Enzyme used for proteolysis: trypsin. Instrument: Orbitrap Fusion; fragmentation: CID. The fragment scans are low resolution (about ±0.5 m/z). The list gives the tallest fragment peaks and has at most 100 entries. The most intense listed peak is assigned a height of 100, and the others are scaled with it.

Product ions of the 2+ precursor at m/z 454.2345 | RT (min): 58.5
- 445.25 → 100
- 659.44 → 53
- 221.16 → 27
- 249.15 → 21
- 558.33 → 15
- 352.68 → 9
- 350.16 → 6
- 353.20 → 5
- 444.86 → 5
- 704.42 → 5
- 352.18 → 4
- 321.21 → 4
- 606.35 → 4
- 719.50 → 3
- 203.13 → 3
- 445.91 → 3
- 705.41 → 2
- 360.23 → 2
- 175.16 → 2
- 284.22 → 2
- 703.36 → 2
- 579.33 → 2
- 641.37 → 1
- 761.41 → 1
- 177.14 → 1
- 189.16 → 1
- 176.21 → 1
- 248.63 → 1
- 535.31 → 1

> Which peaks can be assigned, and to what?
558.33 y4; 659.44 y5; 249.15 b2; 350.16 b3; 761.41 b6; 641.37 y5-H2O; 321.21 y5-H2O^2; 221.16 a2; 445.25 prec-H2O^2

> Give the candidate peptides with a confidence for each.
TFTPQWK
Estimated probability: 0.90

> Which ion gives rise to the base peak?
The signal at m/z 445.25 corresponds to prec-H2O^2, namely the whole peptide after loss of water.